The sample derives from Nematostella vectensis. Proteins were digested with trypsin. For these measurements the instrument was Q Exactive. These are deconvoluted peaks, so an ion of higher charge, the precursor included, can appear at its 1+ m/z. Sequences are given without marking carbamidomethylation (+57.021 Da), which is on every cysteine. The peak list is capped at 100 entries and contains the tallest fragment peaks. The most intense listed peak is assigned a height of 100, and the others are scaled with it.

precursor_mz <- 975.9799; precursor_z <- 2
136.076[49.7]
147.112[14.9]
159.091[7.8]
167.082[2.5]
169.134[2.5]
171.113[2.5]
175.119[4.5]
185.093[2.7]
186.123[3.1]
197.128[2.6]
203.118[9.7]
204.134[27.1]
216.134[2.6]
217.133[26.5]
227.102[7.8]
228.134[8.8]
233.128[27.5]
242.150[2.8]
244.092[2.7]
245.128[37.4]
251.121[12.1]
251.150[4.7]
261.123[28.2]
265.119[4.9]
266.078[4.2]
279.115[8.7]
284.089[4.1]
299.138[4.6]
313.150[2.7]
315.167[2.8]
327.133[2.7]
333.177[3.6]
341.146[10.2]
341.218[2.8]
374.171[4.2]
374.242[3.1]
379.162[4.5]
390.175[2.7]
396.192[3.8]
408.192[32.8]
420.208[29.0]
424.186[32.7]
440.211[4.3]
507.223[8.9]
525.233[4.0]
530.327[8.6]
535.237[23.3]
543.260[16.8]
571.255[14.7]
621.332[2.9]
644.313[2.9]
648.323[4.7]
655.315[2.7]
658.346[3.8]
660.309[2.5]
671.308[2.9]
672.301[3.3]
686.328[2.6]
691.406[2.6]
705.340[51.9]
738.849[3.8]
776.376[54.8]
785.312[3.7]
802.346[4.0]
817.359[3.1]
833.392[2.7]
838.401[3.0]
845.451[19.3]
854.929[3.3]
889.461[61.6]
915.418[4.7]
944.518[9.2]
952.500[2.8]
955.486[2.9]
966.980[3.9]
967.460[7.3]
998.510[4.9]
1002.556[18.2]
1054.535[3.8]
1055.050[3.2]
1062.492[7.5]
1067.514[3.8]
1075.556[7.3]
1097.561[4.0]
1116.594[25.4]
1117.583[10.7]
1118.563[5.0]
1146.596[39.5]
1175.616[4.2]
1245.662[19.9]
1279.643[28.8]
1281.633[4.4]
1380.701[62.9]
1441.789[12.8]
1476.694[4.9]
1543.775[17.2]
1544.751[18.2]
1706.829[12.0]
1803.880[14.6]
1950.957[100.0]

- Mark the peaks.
  y(1) +K (147.112), y(2) +G (204.134), y(3) +E (333.177), y(4) +S (420.208), y(5) +D (535.237), y(6) +L (648.323), y(7) +G (705.340), y(8) +A (776.376), y(9) +L (889.461), y(10) +I (1002.556), y(11) +N (1116.594), y(12) +Y (1279.643), y(13) +T (1380.701), y(14) +Y (1543.775), y(15) +Y (1706.829), y(16) +P (1803.880), b(2) +FP (245.128), b(3) +Y (408.192), b(4) +Y (571.255), b(5) +T (672.301), b(8) +YNI (1062.492), y(2)-H2O (186.123), y(3)-H2O (315.167), b(3)-H2O (390.175), b(6)-H2O (817.359), a(2) (217.133), a(4) (543.260), parent-H2O^2+ (966.980), parent-NH3^2+ (967.460), parent (1950.957), internal GL (171.113), internal NI (228.134), internal PY-CO (233.128), internal LAG (242.150), internal PY (261.123), internal YT (265.119), internal YY-CO (299.138), internal YY (327.133), internal NIL (341.218), internal TYN (379.162), internal PYY (424.186), internal PYYT (525.233), internal PYYTYN (802.346), Imm-Y (136.076)

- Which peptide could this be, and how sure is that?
  FPYYTYNILAGLDSEGK
Confidence: 0.99

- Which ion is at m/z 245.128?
  At m/z 245.128: b(2), corresponding to the first 2 residues (FP), charge 1+.